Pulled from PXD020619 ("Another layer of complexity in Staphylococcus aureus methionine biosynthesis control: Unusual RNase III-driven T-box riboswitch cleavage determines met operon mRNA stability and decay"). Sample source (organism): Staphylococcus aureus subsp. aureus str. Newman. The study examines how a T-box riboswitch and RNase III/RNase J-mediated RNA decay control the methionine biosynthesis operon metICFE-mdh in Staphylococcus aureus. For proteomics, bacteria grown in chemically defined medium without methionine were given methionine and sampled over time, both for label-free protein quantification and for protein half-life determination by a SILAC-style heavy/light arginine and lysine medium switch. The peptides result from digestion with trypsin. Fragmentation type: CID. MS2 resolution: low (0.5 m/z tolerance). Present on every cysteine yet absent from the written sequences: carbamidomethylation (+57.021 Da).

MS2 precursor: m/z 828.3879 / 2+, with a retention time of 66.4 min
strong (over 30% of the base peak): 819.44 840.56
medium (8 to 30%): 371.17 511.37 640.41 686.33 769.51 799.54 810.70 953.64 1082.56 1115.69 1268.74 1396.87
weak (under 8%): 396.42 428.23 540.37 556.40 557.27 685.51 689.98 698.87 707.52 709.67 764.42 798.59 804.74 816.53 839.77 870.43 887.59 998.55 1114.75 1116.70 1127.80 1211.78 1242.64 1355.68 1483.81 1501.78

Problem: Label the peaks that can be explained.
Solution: 371.17: b3-NH3, 396.42: y3, 428.23: b4-NH3, 511.37: y4, 556.40: b5-H2O, 557.27: b5-NH3, 640.41: y5, 685.51: b6-H2O, 686.33: b6-NH3, 689.98: y12-H2O^2, 698.87: y12^2, 764.42: y13^2, 769.51: y6, 798.59: b7-H2O, 799.54: b7-NH3, 816.53: b7, 819.44: prec-H2O^2, 840.56: y7, 870.43: b8-NH3, 887.59: b8, 953.64: y8, 998.55: b9-H2O, 1082.56: y9, 1211.78: y10, 1242.64: b11-H2O, 1268.74: y11, 1355.68: b12-H2O, 1396.87: y12, 1483.81: b13-H2O, 1501.78: b13

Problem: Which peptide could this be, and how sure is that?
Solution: QMQGEEIAEEDLQK(+8.01)
Probability correct: 99%

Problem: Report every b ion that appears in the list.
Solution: b7, b8 and b13.